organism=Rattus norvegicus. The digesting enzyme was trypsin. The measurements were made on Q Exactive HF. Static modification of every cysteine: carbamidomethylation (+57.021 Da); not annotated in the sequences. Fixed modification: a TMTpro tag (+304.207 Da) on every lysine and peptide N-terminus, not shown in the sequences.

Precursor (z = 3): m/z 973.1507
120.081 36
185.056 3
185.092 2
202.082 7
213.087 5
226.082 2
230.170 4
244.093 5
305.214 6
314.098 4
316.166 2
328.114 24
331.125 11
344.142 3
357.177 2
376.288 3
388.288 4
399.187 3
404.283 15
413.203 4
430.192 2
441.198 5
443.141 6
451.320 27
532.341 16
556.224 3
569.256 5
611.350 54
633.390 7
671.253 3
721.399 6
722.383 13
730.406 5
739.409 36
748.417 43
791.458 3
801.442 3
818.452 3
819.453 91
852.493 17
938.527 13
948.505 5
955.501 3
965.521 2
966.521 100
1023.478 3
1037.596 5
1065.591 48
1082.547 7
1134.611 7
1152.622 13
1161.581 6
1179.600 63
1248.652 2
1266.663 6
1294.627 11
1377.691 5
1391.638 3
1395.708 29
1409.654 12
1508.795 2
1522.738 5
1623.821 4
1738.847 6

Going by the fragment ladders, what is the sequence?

With a charge of 3+, the precursor at m/z 973.1507 amounts to 2916.430 Da as a neutral molecule.

y fragments, read from the C-terminus, starting with one water and one proton (19.018):
y1 451.320: +432.302 = K(+304.21)
y2 611.350: +160.030 = C(+57.02)
y3 739.409: +128.059 = Q
y4 852.493: +113.084 = L/I
y6 1082.547: +230.054 = perhaps D + D
y7 1179.600: +97.053 = P
y8 1294.627: +115.027 = D
y9 1409.654: +115.027 = D
y10 1522.738: +113.084 = L/I
Final y -> MH+: 1394.70 = a stretch of undetermined residues

With a proton (1.007) as the starting point, the b ladder from the N-terminus reads:
b1 404.283: +403.276 = V with the terminal +304.21
b2 532.341: +128.058 = Q
b3 633.390: +101.049 = T
b4 748.417: +115.027 = D
b5 819.453: +71.036 = A
b6 966.521: +147.068 = F
b7 1065.591: +99.070 = V
b8 1152.622: +87.031 = S
b9 1266.663: +114.041 = N
b10 1395.708: +129.045 = E
b11 1508.795: +113.087 = L/I
b12 1623.821: +115.026 = D
b13 1738.847: +115.026 = D

These steps get as far as VQTDAFVSNELDDP[230.054 Da]LQCK, leaving the gaps open. L stands for leucine or isoleucine, which have the same mass.

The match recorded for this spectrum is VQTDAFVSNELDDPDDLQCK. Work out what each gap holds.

DD weighs 230.054, for the gap of 230.054.
Total: 2916.431 Da calculated, 2916.430 Da from the precursor.

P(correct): 99%
Explained peaks: 120.081 imm F; 185.092 internal DP-CO; 202.082 internal SN; 213.087 internal DP; 226.082 internal NE-H2O; 244.093 internal NE; 305.214 intact tag; 328.114 internal DDP; 331.125 internal SNE; 357.177 internal NEL; 376.288 a1; 404.283 b1; 430.192 internal VSNE; 441.198 internal LDDP; 443.141 internal DDPD; 451.320 y1; 532.341 b2; 569.256 internal PDDLQ; 611.350 y2; 633.390 b3; 721.399 y3-H2O; 722.383 y3-NH3; 730.406 b4-H2O; 739.409 y3; 748.417 b4; 791.458 a5; 801.442 b5-H2O; 819.453 b5; 852.493 y4; 938.527 a6; 948.505 b6-H2O; 966.521 b6; 1037.596 a7; 1065.591 b7; 1082.547 y6; 1134.611 b8-H2O; 1152.622 b8; 1161.581 y7-H2O; 1179.600 y7; 1248.652 b9-H2O; 1266.663 b9; 1294.627 y8; 1377.691 b10-H2O; 1391.638 y9-H2O; 1395.708 b10; 1409.654 y9; 1508.795 b11; 1522.738 y10; 1623.821 b12; 1738.847 b13